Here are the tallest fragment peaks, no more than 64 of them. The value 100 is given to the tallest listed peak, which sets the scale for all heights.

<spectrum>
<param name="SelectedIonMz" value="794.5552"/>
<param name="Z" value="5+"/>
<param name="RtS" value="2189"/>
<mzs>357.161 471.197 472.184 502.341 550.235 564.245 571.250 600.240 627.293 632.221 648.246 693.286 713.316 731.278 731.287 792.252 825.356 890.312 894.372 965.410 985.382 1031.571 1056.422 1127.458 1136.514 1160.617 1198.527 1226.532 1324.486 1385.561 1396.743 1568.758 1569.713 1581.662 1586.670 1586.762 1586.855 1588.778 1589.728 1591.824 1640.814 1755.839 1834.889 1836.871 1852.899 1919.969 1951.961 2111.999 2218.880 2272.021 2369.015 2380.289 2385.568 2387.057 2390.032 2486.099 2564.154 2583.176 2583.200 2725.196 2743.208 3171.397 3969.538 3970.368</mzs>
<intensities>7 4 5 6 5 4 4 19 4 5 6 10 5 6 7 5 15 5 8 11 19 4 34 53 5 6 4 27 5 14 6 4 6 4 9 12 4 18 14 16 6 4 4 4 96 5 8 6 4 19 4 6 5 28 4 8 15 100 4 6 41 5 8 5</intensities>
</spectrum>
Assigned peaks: y4 (502.34) | y9 (1031.57) | y10 +E (1160.62) | y12 +HV (1396.74) | y14 +ED (1640.81) | y15 +D (1755.84) | y16 +P (1852.90) | y17 +V (1951.96) | y18 +C(+57.02) (2112.00) | y19 +C(+57.02) (2272.02) | y19^2 (1136.51) | y20 +D (2387.06) | y21 +V (2486.10) | y22 +P (2583.18) | y23 +C(+57.02) (2743.21) | b4 (471.20) | b5 +E (600.24) | b7 +PQ (825.36) | b8 +C(+57.02) (985.38) | b9 +A (1056.42) | b10 +A (1127.46) | b11 +V (1226.53) | y16-18 (1834.89) | y20-18 (2369.02) | y23-18 (2725.20) | a11 (1198.53) | VC(+57.02)P internal (357.16) | C(+57.02)PVD internal (472.18) | PQC(+57.02)AAV internal (627.29) | PVDC(+57.02)C(+57.02) internal (632.22) | PDEDHV internal (693.29) | PVDC(+57.02)C(+57.02)V internal (731.29)
Likeliest peptide: GFHEEPQC(+57.02)AAVC(+57.02)PVDC(+57.02)C(+57.02)VPDEDHVESEEALLNKK (99%)
Modified residues: carbamidomethylation on C8, carbamidomethylation on C12, carbamidomethylation on C16 and carbamidomethylation on C17; Error: +6.9 ppm; Bonds covered: 20 of 33; From protein: 4Fe-4S dicluster domain-containing protein (D1631_10120, A0A3M7LEG3); Residues: 77-110; Species: Chryseobacterium nematophagum; Order not shown by the fragments: G1-E4, P6-Q7, E21-D22, H23-V24, S26-L30, L31-K34

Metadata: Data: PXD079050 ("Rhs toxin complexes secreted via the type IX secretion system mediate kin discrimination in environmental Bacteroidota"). Organism of origin: Chryseobacterium nematophagum. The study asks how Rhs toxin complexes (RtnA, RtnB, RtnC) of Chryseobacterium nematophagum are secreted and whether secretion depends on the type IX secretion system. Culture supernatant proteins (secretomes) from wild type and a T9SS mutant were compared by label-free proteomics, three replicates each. Recorded for this sample: material: culture supernatant (secreted proteins); time: overnight culture; extract: TCA precipitation. Protein digestion was performed with trypsin. Instrument = timsTOF HT.